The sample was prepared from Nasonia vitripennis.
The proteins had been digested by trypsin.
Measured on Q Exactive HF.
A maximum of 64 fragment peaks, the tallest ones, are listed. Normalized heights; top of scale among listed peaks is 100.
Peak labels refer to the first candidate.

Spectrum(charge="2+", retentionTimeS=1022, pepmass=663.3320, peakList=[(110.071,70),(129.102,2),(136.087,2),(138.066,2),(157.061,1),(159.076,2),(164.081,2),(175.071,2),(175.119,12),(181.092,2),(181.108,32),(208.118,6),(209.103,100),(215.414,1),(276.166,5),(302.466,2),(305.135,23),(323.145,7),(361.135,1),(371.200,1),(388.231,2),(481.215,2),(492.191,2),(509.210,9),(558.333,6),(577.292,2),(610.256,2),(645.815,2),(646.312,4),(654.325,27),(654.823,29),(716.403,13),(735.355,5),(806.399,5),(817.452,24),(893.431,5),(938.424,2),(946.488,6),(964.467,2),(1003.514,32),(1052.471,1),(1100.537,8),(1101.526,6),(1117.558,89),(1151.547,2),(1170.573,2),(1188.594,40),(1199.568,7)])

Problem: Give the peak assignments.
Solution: y1 at 175.119 | y3 at 388.231 | y5 at 558.333 | y7 at 716.403 | y8 at 817.452 | y9 at 946.488 | y10 at 1003.514 | y11 at 1117.558 | y12 at 1188.594 | b2 at 209.103 | b3 at 323.145 | b5 at 509.210 | b6 at 610.256 | b10 at 938.424 | b11 at 1052.471 | b12 at 1151.547 | y3-NH3 at 371.200 | y11-NH3 at 1100.537 | y12-H2O at 1170.573 | b3-H2O at 305.135 | a2 at 181.108 | a5 at 481.215 | p-H2O(2+) at 654.325 | p-NH3(2+) at 654.823 | int. TG at 159.076 | immonium H at 110.071

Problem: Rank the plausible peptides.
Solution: HANGETGTGINVR (confidence 99%)

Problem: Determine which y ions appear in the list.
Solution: y1, y3, y5, y7, y8, y9, y10, y11 and y12.